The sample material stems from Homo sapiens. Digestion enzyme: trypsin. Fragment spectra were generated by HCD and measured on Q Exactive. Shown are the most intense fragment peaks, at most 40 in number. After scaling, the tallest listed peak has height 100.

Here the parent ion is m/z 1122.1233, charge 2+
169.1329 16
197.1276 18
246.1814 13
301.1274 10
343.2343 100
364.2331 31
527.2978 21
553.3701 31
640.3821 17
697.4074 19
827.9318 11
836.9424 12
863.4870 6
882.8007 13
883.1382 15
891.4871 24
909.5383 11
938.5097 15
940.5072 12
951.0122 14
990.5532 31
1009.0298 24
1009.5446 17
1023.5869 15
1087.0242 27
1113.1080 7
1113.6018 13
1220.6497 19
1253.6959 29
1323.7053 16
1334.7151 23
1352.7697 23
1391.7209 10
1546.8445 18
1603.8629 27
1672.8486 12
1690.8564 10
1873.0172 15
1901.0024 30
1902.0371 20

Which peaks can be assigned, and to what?
169.1329 [internal-PV-CO], 197.1276 [internal-PV], 246.1814 [y2], 301.1274 [internal-HY], 343.2343 [y3], 364.2331 [b3], 527.2978 [b4], 553.3701 [y5], 640.3821 [b5], 697.4074 [b6], 836.9424 [b15-H2O 2+], 863.4870 [a7], 891.4871 [b7], 909.5383 [y9], 940.5072 [y17 2+], 951.0122 [b17 2+], 990.5532 [b8], 1009.0298 [y18 2+], 1023.5869 [y10], 1113.1080 [prec-H2O 2+], 1113.6018 [prec-NH3 2+], 1220.6497 [b10], 1253.6959 [y12], 1334.7151 [b11], 1352.7697 [y13], 1391.7209 [b12], 1546.8445 [y14], 1603.8629 [y15], 1672.8486 [b15-H2O], 1690.8564 [b15], 1873.0172 [a17], 1901.0024 [b17]

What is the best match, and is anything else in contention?
LLHYLGH[+57.0215]VMVNGPTTPIPVK
Chance of being right: 90%

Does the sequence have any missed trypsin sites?
The peptide contains none.

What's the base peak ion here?
The ion observed at m/z 343.2343 is y3. It represents the last 3 residues (PVK), charge 1+.